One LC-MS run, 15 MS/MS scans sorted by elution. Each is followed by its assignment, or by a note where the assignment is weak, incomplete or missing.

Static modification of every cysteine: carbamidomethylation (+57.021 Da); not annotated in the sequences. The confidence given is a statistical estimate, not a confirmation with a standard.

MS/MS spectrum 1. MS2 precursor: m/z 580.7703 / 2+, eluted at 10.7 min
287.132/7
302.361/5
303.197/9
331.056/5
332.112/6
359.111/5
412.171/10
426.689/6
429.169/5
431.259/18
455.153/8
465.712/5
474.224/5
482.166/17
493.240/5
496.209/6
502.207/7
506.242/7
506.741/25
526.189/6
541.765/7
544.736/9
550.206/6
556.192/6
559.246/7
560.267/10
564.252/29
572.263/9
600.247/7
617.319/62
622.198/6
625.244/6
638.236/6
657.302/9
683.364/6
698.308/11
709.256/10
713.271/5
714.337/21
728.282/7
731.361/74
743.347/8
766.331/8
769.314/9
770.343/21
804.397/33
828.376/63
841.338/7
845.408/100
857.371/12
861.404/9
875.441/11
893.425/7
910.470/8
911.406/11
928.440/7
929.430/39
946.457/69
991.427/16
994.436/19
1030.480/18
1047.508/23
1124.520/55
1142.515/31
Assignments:
- y3 +VGK, 303.197
- y5 +GA, 431.259
- y7 +GE, 617.319
- y8 +N, 731.361
- y9 +N, 845.408
- y10 +T, 946.457
- y11 +T, 1047.508
- y8-17, 714.337
- y9-17, 828.376
- y10-18, 928.440
- y10-17, 929.430
- y11-17, 1030.480
- b7-17, 713.271
- b8-18, 769.314
- b9-17, 841.338
- precursor-17(2+), 572.263
Candidate peptides:
  [+42.0106]-ATTNNGEGAVGK	probable
Chemical formula: C46H77N15O20
Calculated mass: 1159.5469 Da

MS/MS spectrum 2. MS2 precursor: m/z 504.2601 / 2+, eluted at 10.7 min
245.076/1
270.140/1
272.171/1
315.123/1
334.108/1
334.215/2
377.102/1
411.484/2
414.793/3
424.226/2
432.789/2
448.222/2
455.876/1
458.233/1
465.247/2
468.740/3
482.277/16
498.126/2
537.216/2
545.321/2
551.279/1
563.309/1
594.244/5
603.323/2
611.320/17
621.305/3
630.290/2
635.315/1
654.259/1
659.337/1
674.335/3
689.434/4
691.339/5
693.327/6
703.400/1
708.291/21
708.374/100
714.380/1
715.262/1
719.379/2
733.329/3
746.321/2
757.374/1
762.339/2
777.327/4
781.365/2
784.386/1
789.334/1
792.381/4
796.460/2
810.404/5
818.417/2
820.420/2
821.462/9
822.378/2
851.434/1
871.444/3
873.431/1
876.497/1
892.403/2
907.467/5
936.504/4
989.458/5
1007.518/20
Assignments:
- y4, 482.277
- y5 +E, 611.320
- y6 +P, 708.374
- y7 +I, 821.462
- y8 +D, 936.504
- y8(2+), 468.740
- y4-17, 465.247
- y6-17, 691.339
- precursor, 1007.518
Candidate peptides:
  ADIPEHGIR	favoured

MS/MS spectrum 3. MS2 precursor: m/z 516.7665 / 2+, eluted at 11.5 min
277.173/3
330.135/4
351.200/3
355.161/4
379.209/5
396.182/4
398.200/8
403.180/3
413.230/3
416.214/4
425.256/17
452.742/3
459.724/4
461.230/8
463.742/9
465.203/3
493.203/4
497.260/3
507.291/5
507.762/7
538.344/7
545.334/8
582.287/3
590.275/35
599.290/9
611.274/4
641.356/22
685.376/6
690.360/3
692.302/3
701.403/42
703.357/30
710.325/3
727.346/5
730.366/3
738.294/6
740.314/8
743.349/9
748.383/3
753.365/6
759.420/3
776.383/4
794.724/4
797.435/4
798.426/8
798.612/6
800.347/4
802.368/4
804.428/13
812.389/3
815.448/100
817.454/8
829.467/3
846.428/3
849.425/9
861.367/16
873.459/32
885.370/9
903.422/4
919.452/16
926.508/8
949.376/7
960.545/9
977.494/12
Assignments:
- y4, 416.214
- y6 +PK, 641.356
- y7 +Y, 804.428
- y8 +D, 919.452
- y4-18, 398.200
- b7-17, 812.389
- precursor-18(2+), 507.762
Candidate peptides:
  IDYPKPDGK	favoured

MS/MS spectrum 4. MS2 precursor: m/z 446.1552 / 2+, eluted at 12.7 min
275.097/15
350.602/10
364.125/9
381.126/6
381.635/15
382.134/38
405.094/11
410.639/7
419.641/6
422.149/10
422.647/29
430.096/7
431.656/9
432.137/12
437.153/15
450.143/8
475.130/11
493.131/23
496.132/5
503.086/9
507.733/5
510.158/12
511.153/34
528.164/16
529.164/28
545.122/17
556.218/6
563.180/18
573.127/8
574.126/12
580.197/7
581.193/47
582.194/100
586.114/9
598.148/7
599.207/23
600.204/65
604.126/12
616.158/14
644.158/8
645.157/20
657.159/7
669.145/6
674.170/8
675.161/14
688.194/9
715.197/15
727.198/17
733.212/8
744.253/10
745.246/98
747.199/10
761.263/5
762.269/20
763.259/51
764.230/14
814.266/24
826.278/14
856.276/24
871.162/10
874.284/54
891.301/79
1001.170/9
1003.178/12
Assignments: nothing assigned
Candidate peptides: unknown

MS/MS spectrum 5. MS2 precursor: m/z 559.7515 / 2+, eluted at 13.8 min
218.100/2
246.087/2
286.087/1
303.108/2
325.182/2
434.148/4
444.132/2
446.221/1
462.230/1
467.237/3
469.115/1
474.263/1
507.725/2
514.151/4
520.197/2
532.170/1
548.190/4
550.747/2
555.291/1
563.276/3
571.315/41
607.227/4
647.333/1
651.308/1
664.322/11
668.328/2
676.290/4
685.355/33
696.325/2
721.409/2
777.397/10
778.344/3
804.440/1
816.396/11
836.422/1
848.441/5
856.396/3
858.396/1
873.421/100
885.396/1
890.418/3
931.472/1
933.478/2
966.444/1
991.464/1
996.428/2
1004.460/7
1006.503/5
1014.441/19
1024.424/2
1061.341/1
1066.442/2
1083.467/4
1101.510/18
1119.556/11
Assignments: nothing assigned
Candidate peptides: unknown

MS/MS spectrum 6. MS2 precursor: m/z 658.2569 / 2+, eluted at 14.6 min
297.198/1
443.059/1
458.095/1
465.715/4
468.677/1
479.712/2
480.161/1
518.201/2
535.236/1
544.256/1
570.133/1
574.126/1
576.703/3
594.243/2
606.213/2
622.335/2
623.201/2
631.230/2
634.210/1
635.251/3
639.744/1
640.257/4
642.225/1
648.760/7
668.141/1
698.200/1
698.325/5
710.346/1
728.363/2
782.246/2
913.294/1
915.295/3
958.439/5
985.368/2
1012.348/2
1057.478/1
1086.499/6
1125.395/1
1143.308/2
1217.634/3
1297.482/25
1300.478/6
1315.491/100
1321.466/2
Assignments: nothing assigned
Candidate peptides: unassigned

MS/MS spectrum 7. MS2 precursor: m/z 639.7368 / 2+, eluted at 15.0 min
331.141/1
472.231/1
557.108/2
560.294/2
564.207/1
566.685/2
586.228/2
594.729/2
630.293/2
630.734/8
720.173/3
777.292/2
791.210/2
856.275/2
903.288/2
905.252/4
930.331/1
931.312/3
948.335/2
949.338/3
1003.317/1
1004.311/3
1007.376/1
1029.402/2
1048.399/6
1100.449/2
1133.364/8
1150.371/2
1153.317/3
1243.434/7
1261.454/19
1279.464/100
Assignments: nothing assigned
Candidate peptides: unknown

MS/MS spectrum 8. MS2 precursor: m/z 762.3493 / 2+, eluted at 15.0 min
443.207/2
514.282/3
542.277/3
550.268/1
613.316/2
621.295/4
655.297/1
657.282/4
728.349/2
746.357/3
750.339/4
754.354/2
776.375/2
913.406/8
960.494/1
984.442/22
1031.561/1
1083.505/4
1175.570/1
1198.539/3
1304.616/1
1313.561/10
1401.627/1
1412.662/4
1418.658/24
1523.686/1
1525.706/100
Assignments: nothing assigned
Candidate peptides: none found

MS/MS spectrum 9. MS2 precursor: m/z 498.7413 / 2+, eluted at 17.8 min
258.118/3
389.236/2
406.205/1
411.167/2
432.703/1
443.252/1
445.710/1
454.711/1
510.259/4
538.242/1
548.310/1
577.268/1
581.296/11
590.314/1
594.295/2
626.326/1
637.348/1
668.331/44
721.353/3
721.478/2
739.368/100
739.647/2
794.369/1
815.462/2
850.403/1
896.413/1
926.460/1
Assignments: nothing assigned
Candidate peptides: unassigned

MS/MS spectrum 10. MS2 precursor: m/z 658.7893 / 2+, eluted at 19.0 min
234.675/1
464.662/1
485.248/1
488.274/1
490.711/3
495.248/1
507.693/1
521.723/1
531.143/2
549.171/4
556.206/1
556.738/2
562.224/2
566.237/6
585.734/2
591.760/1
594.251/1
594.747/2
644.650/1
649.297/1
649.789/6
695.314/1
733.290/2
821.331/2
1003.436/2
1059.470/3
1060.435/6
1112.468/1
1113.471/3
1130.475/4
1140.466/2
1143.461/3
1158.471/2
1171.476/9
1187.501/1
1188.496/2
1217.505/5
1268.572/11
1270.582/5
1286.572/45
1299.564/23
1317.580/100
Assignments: nothing assigned
Candidate peptides: unassigned

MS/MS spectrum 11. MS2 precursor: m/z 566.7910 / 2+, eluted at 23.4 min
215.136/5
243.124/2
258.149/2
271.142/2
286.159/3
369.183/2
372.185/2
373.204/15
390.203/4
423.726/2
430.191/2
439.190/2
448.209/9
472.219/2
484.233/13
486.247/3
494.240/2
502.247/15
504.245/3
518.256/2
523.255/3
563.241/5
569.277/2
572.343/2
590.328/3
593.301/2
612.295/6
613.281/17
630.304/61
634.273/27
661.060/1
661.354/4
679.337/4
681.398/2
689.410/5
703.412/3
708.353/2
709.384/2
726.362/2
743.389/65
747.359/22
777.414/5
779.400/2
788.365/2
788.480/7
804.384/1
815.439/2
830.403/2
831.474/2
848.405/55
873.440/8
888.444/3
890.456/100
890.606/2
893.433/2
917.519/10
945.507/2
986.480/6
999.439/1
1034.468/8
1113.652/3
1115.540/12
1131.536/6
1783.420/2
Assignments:
- y3 +PEK, 373.204
- y4 +E, 502.247
- y5 +Q, 630.304
- y6 +L, 743.389
- y7 +F, 890.456
- b3 +EIF, 390.203
- b8, 986.480
- y4-18, 484.233
- y5-18, 612.295
- y5-17, 613.281
- y6-17, 726.362
- y7-17, 873.440
- b3-18, 372.185
- a2, 215.136
- FLQE internal, 518.256
Candidate peptides:
  EIFLQEPEK	secure
Chemical formula: C52H81N11O17
Calculated mass: 1131.5812 Da

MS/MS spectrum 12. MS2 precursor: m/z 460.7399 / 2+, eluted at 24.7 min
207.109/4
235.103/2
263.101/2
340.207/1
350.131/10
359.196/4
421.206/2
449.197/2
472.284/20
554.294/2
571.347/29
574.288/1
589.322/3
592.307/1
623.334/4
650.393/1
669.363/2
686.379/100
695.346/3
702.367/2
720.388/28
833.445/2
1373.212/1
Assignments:
- y5, 571.347
- y6 +D, 686.379
- y7 +F, 833.445
- b3 +SFD, 350.131
- a2, 207.109
- FD internal, 263.101
Candidate peptides:
  SFDPEVVK	uncertain

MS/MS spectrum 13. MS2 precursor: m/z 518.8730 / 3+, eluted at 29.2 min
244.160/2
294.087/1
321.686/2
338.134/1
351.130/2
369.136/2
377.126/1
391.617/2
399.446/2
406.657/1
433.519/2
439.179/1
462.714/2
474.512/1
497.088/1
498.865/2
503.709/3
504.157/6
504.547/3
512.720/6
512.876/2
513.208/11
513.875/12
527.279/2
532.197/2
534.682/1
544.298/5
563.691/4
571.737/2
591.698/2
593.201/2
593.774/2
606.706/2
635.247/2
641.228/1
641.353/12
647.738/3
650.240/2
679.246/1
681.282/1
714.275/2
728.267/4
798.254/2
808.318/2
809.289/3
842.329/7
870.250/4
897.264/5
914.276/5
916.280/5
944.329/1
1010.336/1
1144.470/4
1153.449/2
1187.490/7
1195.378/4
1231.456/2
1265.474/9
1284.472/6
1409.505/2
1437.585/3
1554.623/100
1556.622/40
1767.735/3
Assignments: nothing assigned
Candidate peptides: not identified

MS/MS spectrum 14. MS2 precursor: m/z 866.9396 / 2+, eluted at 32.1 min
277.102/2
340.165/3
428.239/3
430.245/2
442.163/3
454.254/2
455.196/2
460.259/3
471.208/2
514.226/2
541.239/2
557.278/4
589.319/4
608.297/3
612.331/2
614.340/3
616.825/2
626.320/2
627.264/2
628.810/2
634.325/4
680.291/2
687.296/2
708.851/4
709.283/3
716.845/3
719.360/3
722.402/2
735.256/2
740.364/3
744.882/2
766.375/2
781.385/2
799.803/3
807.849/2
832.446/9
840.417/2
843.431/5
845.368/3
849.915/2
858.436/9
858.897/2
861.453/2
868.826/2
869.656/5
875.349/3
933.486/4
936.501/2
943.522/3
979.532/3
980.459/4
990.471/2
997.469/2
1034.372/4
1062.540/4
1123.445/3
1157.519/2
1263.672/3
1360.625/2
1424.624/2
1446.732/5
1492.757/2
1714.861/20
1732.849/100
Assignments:
- y6, 719.360
- y7 +L, 832.446
- y8 +T, 933.486
- y9 +E, 1062.540
- b9-17, 997.469
- precursor-17(2+), 858.436
Candidate peptides:
  QLDNSLETLETNISR	favoured

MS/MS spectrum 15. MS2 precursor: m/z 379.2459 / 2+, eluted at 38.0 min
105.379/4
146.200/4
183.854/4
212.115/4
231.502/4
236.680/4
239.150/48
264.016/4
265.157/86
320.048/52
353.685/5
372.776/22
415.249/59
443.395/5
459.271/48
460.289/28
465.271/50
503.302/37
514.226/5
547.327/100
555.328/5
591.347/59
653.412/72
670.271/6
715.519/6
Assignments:
- y4, 460.289
Candidate peptides:
  LLAATIR	uncertain

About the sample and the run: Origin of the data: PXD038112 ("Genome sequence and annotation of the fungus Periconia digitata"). The sample under study is from Periconia digitata. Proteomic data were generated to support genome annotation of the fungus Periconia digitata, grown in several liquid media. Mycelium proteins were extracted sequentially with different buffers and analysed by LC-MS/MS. Sample details: strain: Y3 (CNCM I-4278); material: mycelium. Protease: trypsin. Spectra were acquired on timsTOF Pro.